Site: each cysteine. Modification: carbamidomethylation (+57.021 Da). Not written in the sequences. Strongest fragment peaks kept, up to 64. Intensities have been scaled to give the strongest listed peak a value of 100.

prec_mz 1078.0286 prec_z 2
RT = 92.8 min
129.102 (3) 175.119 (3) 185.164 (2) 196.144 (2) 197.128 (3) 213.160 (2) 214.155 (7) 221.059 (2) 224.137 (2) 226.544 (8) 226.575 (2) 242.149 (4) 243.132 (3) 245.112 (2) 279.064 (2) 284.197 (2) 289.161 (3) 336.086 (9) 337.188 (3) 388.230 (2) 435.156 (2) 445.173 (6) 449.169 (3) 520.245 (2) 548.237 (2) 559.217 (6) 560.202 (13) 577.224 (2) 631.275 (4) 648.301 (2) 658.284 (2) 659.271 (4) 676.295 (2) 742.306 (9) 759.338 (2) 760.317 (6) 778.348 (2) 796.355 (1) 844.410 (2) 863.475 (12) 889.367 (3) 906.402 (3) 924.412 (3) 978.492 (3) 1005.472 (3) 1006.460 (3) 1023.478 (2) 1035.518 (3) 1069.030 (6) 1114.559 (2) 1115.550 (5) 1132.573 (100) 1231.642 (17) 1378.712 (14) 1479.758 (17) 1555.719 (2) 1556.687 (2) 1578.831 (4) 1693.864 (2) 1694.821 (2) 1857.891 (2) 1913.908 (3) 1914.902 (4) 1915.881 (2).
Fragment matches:
* 175.12 = y1 +R
* 289.16 = y2 +N
* 388.23 = y3 +V
* 863.48 = y7
* 978.49 = y8 +D
* 1035.52 = y9 +G
* 1132.57 = y10 +P
* 1231.64 = y11 +V
* 1378.71 = y12 +F
* 1479.76 = y13 +T
* 1578.83 = y14 +V
* 1693.86 = y15 +D
* 1913.91 = y17 +GM[Dioxidation]
* 242.15 = b2 +QL
* 577.22 = b5 +GM[Dioxidation]D
* 676.30 = b6 +V
* 924.41 = b8 +TF
* 1023.48 = b9 +V
* 1114.56 = y10-H2O
* 1115.55 = y10-NH3
* 224.14 = b2-H2O
* 445.17 = b4-NH3
* 559.22 = b5-H2O
* 560.20 = b5-NH3
* 658.28 = b6-H2O
* 659.27 = b6-NH3
* 759.34 = b7-H2O
* 760.32 = b7-NH3
* 906.40 = b8-H2O
* 1005.47 = b9-H2O
* 1006.46 = b9-NH3
* 214.16 = a2
* 648.30 = a6
* 1069.03 = parent-H2O²⁺
* 185.16 = internal LV-CO
* 197.13 = internal VP
* 213.16 = internal LV
* 221.06 = internal GM[Dioxidation]
* 279.06 = internal M[Dioxidation]D
* 336.09 = internal GM[Dioxidation]D
* 435.16 = internal GM[Dioxidation]DV
* 449.17 = internal LGM[Dioxidation]D
* 1914.90 = y17 isotope
Peptide call: QLGM[Dioxidation]DVTFVPGDFNTLVNR - probable
Modified residues: dioxidation on M4; Precursor mass error: +0.5 ppm; Intensity explained: 84%; Cleavages seen: 13 of 18; Protein match: ABC-type dipeptide transport system, periplasmic component (Ferpe_1837, H9UEE5); Taxon: Fervidobacterium pennivorans; Order not fixed by the main ion series: Q1-L2, G3-M4, F13-L16

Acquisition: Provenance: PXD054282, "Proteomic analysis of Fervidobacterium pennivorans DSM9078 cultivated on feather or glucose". Biological source: Fervidobacterium pennivorans DSM 9078. Recorded for this sample: strain: DSM 9078; genome: CP003260. Enzyme used for proteolysis: trypsin. Data were collected on Orbitrap Exploris 480.